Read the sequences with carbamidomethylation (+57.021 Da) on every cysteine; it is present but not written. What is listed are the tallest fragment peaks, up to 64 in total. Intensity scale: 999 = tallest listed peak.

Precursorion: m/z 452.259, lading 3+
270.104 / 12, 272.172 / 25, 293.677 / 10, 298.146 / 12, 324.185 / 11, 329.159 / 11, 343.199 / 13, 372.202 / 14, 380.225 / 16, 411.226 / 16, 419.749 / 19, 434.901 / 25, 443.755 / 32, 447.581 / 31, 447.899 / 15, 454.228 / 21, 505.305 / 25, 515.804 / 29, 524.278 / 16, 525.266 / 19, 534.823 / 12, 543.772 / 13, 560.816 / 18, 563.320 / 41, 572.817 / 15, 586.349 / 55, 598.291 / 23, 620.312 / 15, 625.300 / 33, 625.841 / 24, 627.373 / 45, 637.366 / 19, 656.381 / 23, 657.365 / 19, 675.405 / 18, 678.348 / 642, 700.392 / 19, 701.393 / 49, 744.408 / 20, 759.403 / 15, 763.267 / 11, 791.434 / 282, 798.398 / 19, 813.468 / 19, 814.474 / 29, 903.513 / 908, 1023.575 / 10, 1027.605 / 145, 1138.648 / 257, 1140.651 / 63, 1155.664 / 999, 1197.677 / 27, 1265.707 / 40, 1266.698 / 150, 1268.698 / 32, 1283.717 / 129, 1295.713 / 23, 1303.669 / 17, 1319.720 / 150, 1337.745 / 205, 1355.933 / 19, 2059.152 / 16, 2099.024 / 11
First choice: AQQK(hib)LNWKPR
Estimated probability: 0.90
PTMs: hydroxyisobutyrylation on K4 | Molecular formula: C61H99N19O16 | Monoisotopic mass: 1353.7517 Da | Intensity explained: 37% | Observed mass: 1353.755 Da
Annotated peaks:
- 272.172: y2
- 293.677: y4++
- 524.278: b4-H2O
- 525.266: b4-NH3
- 586.349: y4
- 637.366: b5-H2O
- 700.392: y5
- 813.468: y6
- 1027.605: y7
- 1138.648: y8-NH3
- 1155.664: y8
- 1266.698: y9-NH3
- 1283.717: y9

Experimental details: This one is from Mus musculus. Experimental condition: material: kidney. Protein cleavage by trypsin. Instrument for these spectra: timsTOF Pro. Fragments with a clear isotope pattern were recalculated as singly charged ions.